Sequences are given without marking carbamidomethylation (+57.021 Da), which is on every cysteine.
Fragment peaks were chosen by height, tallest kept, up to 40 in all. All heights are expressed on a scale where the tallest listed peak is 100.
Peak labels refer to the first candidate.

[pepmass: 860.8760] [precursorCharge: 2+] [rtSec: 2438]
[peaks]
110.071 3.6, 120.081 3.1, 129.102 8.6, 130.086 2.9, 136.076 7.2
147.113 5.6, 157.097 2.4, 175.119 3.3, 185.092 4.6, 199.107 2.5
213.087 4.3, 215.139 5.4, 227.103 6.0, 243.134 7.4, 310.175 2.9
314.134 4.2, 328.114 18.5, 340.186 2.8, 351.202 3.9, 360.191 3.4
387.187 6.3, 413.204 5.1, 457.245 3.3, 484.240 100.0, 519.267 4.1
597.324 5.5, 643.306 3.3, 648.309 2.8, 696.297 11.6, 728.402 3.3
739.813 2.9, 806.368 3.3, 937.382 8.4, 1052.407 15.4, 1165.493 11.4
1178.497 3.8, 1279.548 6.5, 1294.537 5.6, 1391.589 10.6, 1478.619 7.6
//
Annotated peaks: 175.119 (y1) | 215.139 (a2) | 243.134 (b2) | 314.134 (internal-ESP) | 340.186 (internal-PEL) | 519.267 (y4) | 648.309 (y5) | 696.297 (y11++) | 739.813 (y12++) | 937.382 (y7) | 1052.407 (y8) | 1165.493 (y9) | 1294.537 (y10) | 1391.589 (y11) | 1478.619 (y12)
Shortlist:
#1 IESPELDCEEGWTR (prob. 99%)
Formula: C72H109N19O28S | Theoretical neutral mass: 1719.7410 Da | Intensity explained: 32% | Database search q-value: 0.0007 | Protein match: Interferon-induced protein with tetratricopeptide repeats 2 (IFIT2, P09913) | Species: Homo sapiens | Order not fixed by the main ion series: I1-E2, C8-E9, G11-T13

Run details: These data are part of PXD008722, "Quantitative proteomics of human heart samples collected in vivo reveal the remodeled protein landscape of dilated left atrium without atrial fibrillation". The sample was obtained from Homo sapiens. Deep label-free proteomics of cardiac biopsies taken during mitral valve surgery from patients with mitral valve regurgitation and dilated left atrium but no atrial fibrillation, comparing right atrium, left atrium and left ventricle. These runs cover only right atrial biopsies from three individuals, each pre-fractionated into 12 high-pH fractions. The sample: material: right atrium biopsy; clinical group: mitral valve regurgitation; fraction: 1. Digestion was done with trypsin. Data were collected with HCD fragmentation on Q Exactive.